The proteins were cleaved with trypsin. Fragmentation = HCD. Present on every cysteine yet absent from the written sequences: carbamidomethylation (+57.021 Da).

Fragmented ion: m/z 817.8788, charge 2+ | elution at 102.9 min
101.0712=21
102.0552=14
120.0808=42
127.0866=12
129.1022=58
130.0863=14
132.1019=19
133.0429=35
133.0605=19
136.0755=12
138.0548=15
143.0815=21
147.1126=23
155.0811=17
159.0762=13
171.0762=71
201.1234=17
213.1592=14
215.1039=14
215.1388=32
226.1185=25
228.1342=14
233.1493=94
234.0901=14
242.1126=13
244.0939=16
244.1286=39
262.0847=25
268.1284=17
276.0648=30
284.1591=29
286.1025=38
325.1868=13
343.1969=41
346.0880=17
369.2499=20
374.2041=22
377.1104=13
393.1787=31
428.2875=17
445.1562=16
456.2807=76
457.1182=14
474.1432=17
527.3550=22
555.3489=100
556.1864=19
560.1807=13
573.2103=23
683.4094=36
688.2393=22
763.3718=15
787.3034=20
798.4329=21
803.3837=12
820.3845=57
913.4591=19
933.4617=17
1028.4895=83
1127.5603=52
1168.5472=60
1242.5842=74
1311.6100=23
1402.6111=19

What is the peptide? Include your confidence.
KDVIVQDDDVDCTL 0.99

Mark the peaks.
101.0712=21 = Q immonium
102.0552=14 = ?
120.0808=42 = ?
127.0866=12 = ?
129.1022=58 = ?
130.0863=14 = ?
132.1019=19 = y1
133.0429=35 = C(cam) immonium
133.0605=19 = ?
136.0755=12 = ?
138.0548=15 = ?
143.0815=21 = ?
147.1126=23 = ?
155.0811=17 = ?
159.0762=13 = ?
171.0762=71 = ?
201.1234=17 = ?
213.1592=14 = internal-VI
215.1039=14 = internal-DV
215.1388=32 = y2-18
226.1185=25 = b2-18
228.1342=14 = internal-VQ
233.1493=94 = y2
234.0901=14 = internal-CT-28
242.1126=13 = ?
244.0939=16 = internal-QD
244.1286=39 = b2
262.0847=25 = internal-CT
268.1284=17 = ?
276.0648=30 = internal-DC
284.1591=29 = ?
286.1025=38 = ?
325.1868=13 = b3-18
343.1969=41 = b3
346.0880=17 = internal-DDD
369.2499=20 = ?
374.2041=22 = ?
377.1104=13 = internal-DCT
393.1787=31 = y3
428.2875=17 = a4
445.1562=16 = internal-DDDV
456.2807=76 = b4
457.1182=14 = ?
474.1432=17 = internal-QDDD
527.3550=22 = a5
555.3489=100 = b5
556.1864=19 = ?
560.1807=13 = ?
573.2103=23 = ?
683.4094=36 = b6
688.2393=22 = ?
763.3718=15 = ?
787.3034=20 = ?
798.4329=21 = b7
803.3837=12 = ?
820.3845=57 = ?
913.4591=19 = b8
933.4617=17 = ?
1028.4895=83 = b9
1127.5603=52 = b10
1168.5472=60 = ?
1242.5842=74 = b11
1311.6100=23 = ?
1402.6111=19 = b12

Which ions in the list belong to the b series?
b2, b3, b4, b5, b6, b7, b8, b9, b10, b11 and b12.

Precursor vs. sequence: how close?
The deviation from the calculated m/z of 817.8825 is -4.6 ppm.

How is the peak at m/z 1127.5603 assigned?
That peak, m/z 1127.5603, is b10: the first 10 residues (KDVIVQDDDV), charge 1+.

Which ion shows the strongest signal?
The peak at m/z 555.3489 is b5: the first 5 residues (KDVIV), charge 1+.